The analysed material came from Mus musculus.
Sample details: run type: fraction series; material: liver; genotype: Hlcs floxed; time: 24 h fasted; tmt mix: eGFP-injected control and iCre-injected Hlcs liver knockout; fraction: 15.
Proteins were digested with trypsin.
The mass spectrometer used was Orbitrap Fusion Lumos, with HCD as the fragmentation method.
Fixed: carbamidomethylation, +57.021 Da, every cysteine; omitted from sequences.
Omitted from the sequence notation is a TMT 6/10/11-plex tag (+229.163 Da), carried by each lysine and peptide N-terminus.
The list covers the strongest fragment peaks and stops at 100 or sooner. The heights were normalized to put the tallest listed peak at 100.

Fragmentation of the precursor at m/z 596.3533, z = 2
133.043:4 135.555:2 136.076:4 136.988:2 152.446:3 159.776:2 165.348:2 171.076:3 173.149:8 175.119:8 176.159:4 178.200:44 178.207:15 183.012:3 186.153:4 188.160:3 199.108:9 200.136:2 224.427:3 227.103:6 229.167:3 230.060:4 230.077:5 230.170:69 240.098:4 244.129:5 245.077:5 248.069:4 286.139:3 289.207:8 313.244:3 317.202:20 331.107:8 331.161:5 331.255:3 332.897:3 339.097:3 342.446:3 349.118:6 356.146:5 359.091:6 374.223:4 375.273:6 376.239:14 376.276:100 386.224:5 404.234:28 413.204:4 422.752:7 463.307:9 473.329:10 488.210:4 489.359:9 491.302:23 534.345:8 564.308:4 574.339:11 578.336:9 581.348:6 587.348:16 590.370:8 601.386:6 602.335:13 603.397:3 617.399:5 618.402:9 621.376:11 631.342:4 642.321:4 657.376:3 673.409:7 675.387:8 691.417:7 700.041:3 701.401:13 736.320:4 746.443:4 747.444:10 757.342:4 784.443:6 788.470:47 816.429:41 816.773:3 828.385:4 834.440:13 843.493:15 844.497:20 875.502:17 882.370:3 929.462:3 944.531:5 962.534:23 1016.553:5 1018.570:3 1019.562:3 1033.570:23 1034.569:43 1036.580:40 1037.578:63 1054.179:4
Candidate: SSPTVDK
Conf.: confident, 99%
Lower-ranked matches: none in contention
Modifications: only the fixed ones; Formula: C46[13C]8H92N10[15N]2O17; Theoretical neutral mass: 1190.6912 Da; Precursor error: +0.7 ppm; Matched intensity: 42%; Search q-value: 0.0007; Protein's organism: Mus musculus; Measured neutral mass: 1190.692 Da; Residues the ladder does not order: none
Annotated peaks: 376.276 = y1, 230.170 = tag ion, 788.470 = y5, 816.429 = b6, 404.234 = b2, 491.302 = y2, 317.202 = b1, 875.502 = y6, 587.348 = parent-H2O²⁺, 376.239 = a2, 701.401 = b5, 602.335 = b4, 574.339 = a4, 590.370 = y3, 289.207 = a1, 673.409 = y4-H2O, 691.417 = y4, 386.224 = b2-H2O, 413.204 = internal-PTVD, 286.139 = internal-SPT